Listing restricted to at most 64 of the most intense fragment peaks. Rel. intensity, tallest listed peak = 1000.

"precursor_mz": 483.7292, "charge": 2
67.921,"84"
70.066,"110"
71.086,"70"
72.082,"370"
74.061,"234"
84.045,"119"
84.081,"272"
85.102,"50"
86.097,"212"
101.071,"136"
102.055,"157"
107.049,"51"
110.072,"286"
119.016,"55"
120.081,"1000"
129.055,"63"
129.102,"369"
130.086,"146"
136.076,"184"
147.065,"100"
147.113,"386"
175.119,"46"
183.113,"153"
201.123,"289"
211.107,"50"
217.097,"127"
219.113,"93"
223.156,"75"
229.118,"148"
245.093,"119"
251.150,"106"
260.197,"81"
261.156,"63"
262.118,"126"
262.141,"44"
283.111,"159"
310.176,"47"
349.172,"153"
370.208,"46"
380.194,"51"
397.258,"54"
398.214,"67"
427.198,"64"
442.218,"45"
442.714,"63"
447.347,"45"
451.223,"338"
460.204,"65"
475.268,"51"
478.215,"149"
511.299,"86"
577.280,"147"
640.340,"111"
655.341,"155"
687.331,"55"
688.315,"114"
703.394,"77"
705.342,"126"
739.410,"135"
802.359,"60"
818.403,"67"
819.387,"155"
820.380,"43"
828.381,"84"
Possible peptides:
1. FNQVESDK, 99%
PTMs: none
Chemical formula: C41H63N11O16
Precursor error: -1.6 ppm
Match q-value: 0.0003
From protein: Polypeptide N-acetylgalactosaminyltransferase 2 (GALNT2, Q10471)
Location: 104-111
Protein's organism: Homo sapiens
Precursor neutral mass: 965.444 Da
Order taken from the database: none
Peaks accounted for: Imm-V at 72.082; Imm-E-H2O at 84.045; Imm-K-NH3 at 84.081; Imm-Q at 101.071; Imm-E at 102.055; Imm-F at 120.081; y1-H2O at 129.102; y1-NH3 at 130.086; y1 at 147.113; b2-NH3 at 245.093; b2 at 262.118; y2 at 262.141; y3 at 349.172; y4-H2O at 460.204; y4 at 478.215; y5 at 577.280; y6-H2O at 687.331; y6-NH3 at 688.315; y6 at 705.342; y7-NH3 at 802.359; y7 at 819.387

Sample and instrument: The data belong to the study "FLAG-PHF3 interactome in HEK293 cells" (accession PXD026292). The sample was obtained from Homo sapiens. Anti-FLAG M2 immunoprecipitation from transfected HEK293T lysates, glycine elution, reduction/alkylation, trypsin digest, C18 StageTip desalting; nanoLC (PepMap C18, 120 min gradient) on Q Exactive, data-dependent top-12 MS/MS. Experimental condition: strain: HEK293T; material: cells (anti-FLAG immunoprecipitate); treatment: empty vector control; time: 48 h after transfection; extract: glycine eluate, trypsin digest. Proteolytic enzyme: trypsin. Fragmentation by HCD; spectra measured on Q Exactive.